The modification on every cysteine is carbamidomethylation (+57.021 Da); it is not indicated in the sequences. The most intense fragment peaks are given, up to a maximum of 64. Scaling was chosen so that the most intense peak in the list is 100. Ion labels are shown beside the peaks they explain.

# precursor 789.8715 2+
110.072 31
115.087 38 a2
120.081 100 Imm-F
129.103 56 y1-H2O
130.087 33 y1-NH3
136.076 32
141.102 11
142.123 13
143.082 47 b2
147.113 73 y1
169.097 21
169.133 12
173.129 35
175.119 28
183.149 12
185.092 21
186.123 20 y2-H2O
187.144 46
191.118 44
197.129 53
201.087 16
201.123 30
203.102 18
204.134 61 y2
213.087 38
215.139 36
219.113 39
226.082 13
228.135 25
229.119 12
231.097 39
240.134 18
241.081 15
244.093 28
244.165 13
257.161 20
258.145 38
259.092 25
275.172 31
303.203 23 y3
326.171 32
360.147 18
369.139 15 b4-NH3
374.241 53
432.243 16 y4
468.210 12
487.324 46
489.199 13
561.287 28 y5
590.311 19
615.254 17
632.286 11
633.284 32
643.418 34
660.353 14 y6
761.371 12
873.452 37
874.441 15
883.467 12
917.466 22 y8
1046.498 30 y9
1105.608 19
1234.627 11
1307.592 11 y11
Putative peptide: AAENFEEQVEEVGK
Match confidence: 99%
PTMs: none
Formula: C67H103N17O27
Calculated mass: 1577.7209 Da
Error: +4.8 ppm
Cleavages seen: 10 of 13
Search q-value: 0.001
Species: Caenorhabditis elegans
Observed mass: 1577.728 Da

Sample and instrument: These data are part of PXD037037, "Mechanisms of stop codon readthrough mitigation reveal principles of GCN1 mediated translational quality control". The study's record names Caenorhabditis elegans and Homo sapiens. Protease for the digest: trypsin. Acquired on Q Exactive HF with HCD.